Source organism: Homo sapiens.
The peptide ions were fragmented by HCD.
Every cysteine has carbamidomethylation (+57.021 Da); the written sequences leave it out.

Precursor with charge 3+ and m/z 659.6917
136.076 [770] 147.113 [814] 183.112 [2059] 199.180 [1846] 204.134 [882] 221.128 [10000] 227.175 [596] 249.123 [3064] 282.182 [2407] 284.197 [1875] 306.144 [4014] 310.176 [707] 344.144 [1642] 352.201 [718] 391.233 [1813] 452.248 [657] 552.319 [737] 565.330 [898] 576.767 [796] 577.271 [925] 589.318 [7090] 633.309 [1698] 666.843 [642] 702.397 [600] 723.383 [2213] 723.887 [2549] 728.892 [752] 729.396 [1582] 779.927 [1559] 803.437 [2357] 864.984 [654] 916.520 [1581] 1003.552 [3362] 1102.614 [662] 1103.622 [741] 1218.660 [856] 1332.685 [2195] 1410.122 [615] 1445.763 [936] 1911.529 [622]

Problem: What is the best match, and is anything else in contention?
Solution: TFGLILDDVSLTHLTFGK [99%]

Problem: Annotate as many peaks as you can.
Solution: y(1)+ 147.113; y(2)+ 204.134; y(4)+ 452.248; y(5)+ 565.330; y(6)+ 702.397; y(7)+ 803.437; y(8)+ 916.520; y(9)+ 1003.552; y(10)+ 1102.614; y(12)+ 1332.685; y(12)++ 666.843; y(13)+ 1445.763; y(13)++ 723.383; y(14)++ 779.927; y(16)++ 864.984; b(2)+ 249.123; b(3)+ 306.144; a(2)+ 221.128; int. LI-CO 199.180; int. LI 227.175; int. GLI 284.197; int. LDD 344.144; y(13)++ isotope 723.887; y(10)+ isotope 1103.622

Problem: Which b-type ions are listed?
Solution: b2 and b3.

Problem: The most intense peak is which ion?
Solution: It is a(2)+ at m/z 221.128: the first 2 residues (TF), charge 1+, minus CO.

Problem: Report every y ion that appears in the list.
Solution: y1, y2, y4, y5, y6, y7, y8, y9, y10, y12, y13, y14 and y16.